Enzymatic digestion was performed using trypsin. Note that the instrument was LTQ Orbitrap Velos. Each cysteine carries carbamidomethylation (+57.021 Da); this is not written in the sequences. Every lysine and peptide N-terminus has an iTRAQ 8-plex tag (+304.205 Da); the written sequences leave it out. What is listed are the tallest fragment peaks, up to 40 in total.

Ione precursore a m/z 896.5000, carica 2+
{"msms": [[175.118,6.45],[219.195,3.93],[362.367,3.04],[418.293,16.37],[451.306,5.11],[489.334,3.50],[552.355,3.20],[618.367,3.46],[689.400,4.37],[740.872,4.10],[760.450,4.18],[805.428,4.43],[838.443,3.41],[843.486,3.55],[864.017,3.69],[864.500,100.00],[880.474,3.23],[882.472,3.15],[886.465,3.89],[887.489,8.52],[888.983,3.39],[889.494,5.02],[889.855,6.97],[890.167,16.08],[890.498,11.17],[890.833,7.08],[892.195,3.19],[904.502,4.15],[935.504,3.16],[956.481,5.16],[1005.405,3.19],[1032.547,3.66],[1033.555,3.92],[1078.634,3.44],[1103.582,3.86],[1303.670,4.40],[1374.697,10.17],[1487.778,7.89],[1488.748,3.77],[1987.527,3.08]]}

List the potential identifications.
IAEAAGAVAVM(+15.99)ALER (prob. 0.99)

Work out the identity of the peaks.
175.12 = y1 | 418.29 = b1 | 489.33 = b2 | 618.37 = b3 | 689.40 = b4 | 760.45 = b5 | 805.43 = y7 | 864.50 = parent-CH4SO 2+ | 886.47 = y8-H2O | 887.49 = parent-H2O 2+ | 904.50 = y8 | 1032.55 = y10 | 1033.56 = y10 M+1 | 1103.58 = y11 | 1303.67 = y13 | 1374.70 = y14

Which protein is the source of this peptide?
pyridoxal 5'-phosphate synthase (glutamine hydrolyzing) (PTTT1_LOCUS23187, A0A8J9S9A2), residues 11 to 25.

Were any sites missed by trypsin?
There are none.

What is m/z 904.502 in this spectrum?
The signal at m/z 904.502 corresponds to y8, namely the last 8 residues (VAVMALER), charge 1+.